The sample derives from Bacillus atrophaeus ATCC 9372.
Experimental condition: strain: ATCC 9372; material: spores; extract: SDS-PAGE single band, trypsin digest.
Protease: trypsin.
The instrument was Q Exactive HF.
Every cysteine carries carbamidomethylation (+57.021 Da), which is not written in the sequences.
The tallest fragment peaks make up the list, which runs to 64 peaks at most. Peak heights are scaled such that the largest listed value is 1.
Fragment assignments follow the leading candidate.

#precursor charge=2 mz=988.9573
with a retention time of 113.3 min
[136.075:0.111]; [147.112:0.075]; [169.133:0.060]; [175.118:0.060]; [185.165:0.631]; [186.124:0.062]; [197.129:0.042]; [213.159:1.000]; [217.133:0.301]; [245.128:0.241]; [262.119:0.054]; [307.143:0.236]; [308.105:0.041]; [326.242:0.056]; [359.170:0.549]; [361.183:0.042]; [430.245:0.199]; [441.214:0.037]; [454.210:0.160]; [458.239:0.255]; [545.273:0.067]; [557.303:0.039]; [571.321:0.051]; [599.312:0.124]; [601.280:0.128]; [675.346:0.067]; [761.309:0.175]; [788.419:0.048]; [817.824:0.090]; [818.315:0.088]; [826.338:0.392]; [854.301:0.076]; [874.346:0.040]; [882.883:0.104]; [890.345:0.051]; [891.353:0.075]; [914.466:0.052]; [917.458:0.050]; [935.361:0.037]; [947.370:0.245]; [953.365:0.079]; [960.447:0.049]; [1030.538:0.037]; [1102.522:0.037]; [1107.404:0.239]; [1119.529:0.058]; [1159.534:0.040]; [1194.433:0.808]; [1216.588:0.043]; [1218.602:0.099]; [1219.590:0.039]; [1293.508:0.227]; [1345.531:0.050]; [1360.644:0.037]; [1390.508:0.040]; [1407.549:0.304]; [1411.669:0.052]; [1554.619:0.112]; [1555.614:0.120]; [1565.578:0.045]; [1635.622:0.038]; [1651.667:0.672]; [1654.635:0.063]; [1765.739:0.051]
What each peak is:
147.112 y1
185.165 a2
213.159 b2
217.133 internal PF-CO
245.128 internal PF
262.119 internal FN
307.143 y2
308.105 internal CF
326.242 b3
359.170 internal PFN
454.210 y3
458.239 internal PFNV
545.273 internal PFNVS
601.280 y4
761.309 y5
817.824 y13-NH3 2+
826.338 y13 2+
882.883 y14 2+
890.345 y6
947.370 y7
1030.538 b9
1107.404 y8
1194.433 y9
1216.588 b11
1293.508 y10
1390.508 y11-NH3
1407.549 y11
1554.619 y12
1555.614 y12 M+1
1651.667 y13
Best match: VIIPFNVSCGECFFCK
P(correct): 0.99
Elemental formula: C89H133N21O24S3; Intensity explained: 78%; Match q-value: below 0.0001; Species: Bacillus atrophaeus; Measured neutral mass: 1975.900 Da; Order not shown by the fragments: V1-I2